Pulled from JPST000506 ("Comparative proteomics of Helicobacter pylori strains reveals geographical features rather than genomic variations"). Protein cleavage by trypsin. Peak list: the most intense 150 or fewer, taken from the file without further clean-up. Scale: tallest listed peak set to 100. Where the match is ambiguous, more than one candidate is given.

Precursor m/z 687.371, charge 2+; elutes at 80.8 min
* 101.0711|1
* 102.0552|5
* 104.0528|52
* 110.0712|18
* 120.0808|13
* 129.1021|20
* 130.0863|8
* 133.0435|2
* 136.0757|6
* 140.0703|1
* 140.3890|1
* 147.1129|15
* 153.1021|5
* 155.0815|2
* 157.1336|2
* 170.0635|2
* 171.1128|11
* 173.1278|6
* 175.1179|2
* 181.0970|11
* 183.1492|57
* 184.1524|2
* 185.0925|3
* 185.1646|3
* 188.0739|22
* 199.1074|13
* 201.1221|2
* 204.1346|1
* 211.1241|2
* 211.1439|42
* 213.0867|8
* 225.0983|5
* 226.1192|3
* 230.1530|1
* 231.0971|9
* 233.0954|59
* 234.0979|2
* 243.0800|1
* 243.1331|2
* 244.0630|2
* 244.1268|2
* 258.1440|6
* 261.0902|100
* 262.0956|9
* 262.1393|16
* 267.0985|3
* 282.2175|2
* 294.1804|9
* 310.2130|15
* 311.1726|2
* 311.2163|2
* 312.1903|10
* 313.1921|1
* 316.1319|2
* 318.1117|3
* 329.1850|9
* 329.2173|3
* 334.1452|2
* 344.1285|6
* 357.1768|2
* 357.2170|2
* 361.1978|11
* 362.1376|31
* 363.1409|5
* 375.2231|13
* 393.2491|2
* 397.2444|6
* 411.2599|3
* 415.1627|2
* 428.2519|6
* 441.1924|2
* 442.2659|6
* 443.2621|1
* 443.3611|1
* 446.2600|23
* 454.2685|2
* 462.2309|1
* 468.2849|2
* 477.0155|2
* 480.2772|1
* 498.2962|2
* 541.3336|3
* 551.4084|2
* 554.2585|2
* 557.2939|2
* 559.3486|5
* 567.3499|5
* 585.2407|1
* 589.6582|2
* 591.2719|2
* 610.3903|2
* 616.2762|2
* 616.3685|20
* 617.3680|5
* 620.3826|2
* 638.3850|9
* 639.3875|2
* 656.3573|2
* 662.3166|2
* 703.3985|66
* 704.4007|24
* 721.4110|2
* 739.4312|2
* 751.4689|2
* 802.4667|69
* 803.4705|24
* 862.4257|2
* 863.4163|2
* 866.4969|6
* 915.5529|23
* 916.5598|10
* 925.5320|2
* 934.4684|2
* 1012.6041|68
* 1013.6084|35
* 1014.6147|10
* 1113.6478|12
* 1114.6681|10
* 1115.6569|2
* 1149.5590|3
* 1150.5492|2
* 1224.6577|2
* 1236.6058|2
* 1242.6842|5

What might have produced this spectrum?
METPIVSGIALDK
Assignment confidence: 0.99

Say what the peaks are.
imm. E	102.06
imm. M	104.05
y1-H2O	129.10
y1-NH3	130.09
y1	147.11
int GI	171.11
int TP-H2O	181.10
int PI-CO	183.15
int PI-CO isotope	184.15
int TP	199.11
int PI	211.14
int ET-H2O	213.09
int ET	231.10
a2	233.10
a2 isotope	234.10
b2-H2O	243.08
y2-H2O	244.13
int SGI	258.14
b2	261.09
b2 isotope	262.10
y2	262.14
int TPI-H2O	294.18
int PIV	310.21
int PIV isotope	311.22
int TPI	312.19
int TPI isotope	313.19
a3	334.15
b3-H2O	344.13
y3-H2O	357.22
b3	362.14
b3 isotope	363.14
y3	375.22
int PIVS	397.24
int TPIV	411.26
y4-H2O	428.25
y4	446.26
int PIVSG	454.27
y10-NH3 2+	498.30
y5-H2O	541.33
b5-H2O	554.26
y5	559.35
int PIVSGI	567.35
y6	616.37
y6 isotope	617.37
y7	703.40
y7 isotope	704.40
y8	802.47
y8 isotope	803.47
y9	915.55
y9 isotope	916.56
y10	1012.60
y10 isotope	1013.61
y10 2nd isotope	1014.61
y11	1113.65
y12	1242.68

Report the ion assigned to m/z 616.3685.
The ion at m/z 616.3685 is y6, corresponding to the last 6 residues (GIALDK), charge 1+.